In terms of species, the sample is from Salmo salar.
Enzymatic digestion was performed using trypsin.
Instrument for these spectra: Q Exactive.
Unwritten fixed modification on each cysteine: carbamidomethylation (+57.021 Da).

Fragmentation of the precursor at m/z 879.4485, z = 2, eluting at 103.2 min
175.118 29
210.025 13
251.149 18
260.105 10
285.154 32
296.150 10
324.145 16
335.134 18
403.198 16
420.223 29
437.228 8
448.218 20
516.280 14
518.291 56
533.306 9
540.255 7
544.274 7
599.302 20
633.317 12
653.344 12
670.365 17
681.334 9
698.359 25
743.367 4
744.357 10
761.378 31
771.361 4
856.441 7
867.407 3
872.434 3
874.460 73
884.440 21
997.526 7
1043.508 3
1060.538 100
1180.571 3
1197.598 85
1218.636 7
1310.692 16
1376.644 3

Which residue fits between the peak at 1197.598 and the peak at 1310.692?
Peak-to-peak difference 113.094; matches leucine or isoleucine (L/I), residue mass 113.084.

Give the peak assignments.
y1	175.118
internal-LH	251.149
b3	285.154
internal-HW-CO	296.150
internal-HW	324.145
internal-GNY	335.134
a4	420.223
internal-LHW	437.228
b4	448.218
y4	518.291
b5-NH3	544.274
y9^2	599.302
y5	633.317
a6	670.365
b6-NH3	681.334
b6	698.359
y6-H2O	743.367
y6	761.378
y7-H2O	856.441
b7-NH3	867.407
y7	874.460
b7	884.440
b8	997.526
y8-NH3	1043.508
y8	1060.538
y9-NH3	1180.571
y9	1197.598
y10	1310.692

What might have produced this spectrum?
LGNYLHWIQDTIER, probability 99%

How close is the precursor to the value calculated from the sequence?
The calculated m/z is 879.4521, so the error is -4.1 ppm.